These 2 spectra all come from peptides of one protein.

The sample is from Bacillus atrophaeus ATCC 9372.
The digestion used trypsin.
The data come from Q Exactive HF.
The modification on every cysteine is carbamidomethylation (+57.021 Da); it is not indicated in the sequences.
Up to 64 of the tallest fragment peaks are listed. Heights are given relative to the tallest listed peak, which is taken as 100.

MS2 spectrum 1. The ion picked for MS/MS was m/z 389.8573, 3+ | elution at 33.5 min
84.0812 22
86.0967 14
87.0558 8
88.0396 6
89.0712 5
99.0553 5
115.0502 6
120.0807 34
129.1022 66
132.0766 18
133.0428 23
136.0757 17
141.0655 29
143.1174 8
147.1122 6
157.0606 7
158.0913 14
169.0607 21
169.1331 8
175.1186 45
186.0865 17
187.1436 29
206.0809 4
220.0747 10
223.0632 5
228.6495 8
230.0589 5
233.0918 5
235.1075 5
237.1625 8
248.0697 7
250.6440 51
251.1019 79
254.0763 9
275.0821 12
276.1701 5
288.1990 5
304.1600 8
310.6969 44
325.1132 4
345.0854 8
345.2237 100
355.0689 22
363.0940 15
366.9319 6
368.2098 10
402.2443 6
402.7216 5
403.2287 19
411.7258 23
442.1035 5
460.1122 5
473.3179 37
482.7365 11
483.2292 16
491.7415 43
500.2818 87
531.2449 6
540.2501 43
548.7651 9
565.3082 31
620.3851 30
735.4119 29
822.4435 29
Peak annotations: 84.0812 imm. K-NH3, 86.0967 imm. L/I, 87.0558 imm. N, 88.0396 imm. D, 120.0807 imm. F, 133.0428 imm. C(cam), 158.0913 a2+, 169.0607 b2-NH3+, 175.1186 y1+, 186.0865 b2+, 220.0747 int. CS-CO, 228.6495 y4-NH3++, 230.0589 int. CS-H2O, 237.1625 y4++, 248.0697 int. CS, 275.0821 int. NC, 276.1701 int. FK, 288.1990 y2+, 310.6969 y5++, 345.0854 int. CSD-H2O, 345.2237 y3+, 363.0940 int. CSD, 368.2098 y6++, 402.7216 y7-H2O++, 411.7258 y7++, 473.3179 y4+, 482.7365 y8-H2O++, 483.2292 y8-NH3++, 491.7415 y8++, 540.2501 y9-NH3++, 548.7651 y9++, 620.3851 y5+, 735.4119 y6+, 822.4435 y7+
Putative IDs: {"ANCSDFKGLR": "very high"}

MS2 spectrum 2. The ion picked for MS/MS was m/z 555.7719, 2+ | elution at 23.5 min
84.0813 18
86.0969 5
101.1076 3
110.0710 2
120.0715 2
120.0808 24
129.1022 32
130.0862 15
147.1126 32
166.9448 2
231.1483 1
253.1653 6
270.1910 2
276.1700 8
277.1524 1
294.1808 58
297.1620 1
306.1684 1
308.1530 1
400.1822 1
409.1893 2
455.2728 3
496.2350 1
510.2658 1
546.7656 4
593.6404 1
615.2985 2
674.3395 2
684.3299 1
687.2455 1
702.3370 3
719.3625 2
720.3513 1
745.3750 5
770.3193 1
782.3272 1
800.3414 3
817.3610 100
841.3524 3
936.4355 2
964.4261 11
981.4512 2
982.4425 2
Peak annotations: 84.0813 imm. K-NH3, 86.0969 imm. L/I, 101.1076 imm. K, 120.0808 imm. F, 129.1022 y1-H2O+, 130.0862 y1-NH3+, 147.1126 y1+, 253.1653 b2-NH3+, 270.1910 b2+, 276.1700 y2-H2O+, 277.1524 y2-NH3+, 294.1808 y2+, 308.1530 b5++, 400.1822 b7-H2O++, 409.1893 b7++, 455.2728 b4+, 496.2350 y4+, 546.7656 p-H2O++, 615.2985 b5+, 674.3395 a6+, 684.3299 b6-H2O+, 702.3370 b6+, 770.3193 y6+, 800.3414 b7-NH3+, 817.3610 b7+, 841.3524 y7+, 936.4355 a8+, 964.4261 b8+
Putative IDs: {"LRANCSDFK": "very high"}

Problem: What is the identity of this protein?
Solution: Cell wall hydrolase (BATR1942_19960, A0ABM5M444).

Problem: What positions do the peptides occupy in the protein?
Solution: LRANCSDFK (41-49), ANCSDFKGLR (43-52).

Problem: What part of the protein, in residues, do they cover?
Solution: In residues: 12 of 142, or 8%.